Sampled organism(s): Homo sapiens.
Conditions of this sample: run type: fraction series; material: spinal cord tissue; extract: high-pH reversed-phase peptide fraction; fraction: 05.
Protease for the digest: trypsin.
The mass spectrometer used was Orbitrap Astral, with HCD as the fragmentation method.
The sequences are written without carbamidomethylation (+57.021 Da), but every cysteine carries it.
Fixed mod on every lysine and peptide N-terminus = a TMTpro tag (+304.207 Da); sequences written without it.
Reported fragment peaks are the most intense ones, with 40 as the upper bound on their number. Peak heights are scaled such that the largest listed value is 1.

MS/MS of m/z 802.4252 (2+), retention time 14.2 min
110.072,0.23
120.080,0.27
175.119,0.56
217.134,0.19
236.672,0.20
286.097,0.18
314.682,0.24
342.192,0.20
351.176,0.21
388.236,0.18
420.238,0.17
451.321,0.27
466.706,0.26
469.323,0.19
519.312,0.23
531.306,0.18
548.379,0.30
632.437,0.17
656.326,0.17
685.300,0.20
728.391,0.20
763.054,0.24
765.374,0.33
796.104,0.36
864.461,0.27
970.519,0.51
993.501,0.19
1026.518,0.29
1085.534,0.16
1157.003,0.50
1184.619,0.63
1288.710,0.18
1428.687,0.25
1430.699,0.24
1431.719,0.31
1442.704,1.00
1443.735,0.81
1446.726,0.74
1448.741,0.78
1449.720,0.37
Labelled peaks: 175.119 y1, 970.519 y8, 1085.534 y9, 1184.619 y10, 420.238 b1, 519.312 b2, 765.374 b4, 864.461 b5, 993.501 b6-H2O, 120.080 imm(F)
Top hit: DVDMVFASFIR 99%
Elemental formula: C67[13C]7H115N15[15N]2O20S
Calculated monoisotopic mass: 1602.8401 Da
Cleavages seen: 6 of 10
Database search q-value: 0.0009
Protein match: Pyruvate kinase PKM (PKM, P14618)
Protein positions: 236-246
Precursor neutral mass: 1602.836 Da
Stretches of unproven order: F6-I10